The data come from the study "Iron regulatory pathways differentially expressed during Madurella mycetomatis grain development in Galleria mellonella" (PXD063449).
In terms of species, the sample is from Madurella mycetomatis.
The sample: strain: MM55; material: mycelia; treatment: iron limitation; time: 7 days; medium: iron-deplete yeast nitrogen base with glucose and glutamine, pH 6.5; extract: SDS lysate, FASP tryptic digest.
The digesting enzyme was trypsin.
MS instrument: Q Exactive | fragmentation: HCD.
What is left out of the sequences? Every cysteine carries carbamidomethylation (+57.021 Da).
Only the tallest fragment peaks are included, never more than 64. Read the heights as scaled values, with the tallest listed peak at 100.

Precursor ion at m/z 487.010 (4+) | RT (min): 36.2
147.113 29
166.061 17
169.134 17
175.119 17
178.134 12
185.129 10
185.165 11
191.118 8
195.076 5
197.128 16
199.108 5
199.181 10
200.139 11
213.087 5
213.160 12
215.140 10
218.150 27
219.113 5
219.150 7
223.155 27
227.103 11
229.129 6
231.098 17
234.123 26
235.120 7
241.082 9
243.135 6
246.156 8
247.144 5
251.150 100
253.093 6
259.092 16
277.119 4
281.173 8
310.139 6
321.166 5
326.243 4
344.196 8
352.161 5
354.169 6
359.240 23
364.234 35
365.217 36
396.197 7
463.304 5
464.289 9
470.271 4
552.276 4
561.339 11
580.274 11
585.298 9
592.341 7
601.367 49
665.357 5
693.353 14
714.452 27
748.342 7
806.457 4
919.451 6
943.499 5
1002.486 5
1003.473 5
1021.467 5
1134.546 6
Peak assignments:
m/z 147.113: y1
m/z 218.150: y2
m/z 365.217: y3
m/z 464.289: y4
m/z 561.339: y5
m/z 281.173: y5^2+
m/z 251.150: b2
m/z 364.234: b3
m/z 463.304: b4
m/z 592.341: b5
m/z 943.499: b8
m/z 585.298: b10^2+
m/z 200.139: y2-18
m/z 223.155: a2
m/z 344.196: int(PVF)
m/z 352.161: int(VDH)
m/z 219.150: y2 isotope
Sequences that fit:
#1 LHIVEVDHPETNPVFAK | very high
Explained intensity: 41%; Backbone bonds with an ion: 11 of 16; Protein match: Clathrin heavy chain (MMYC01_202947, A0A175WAT4)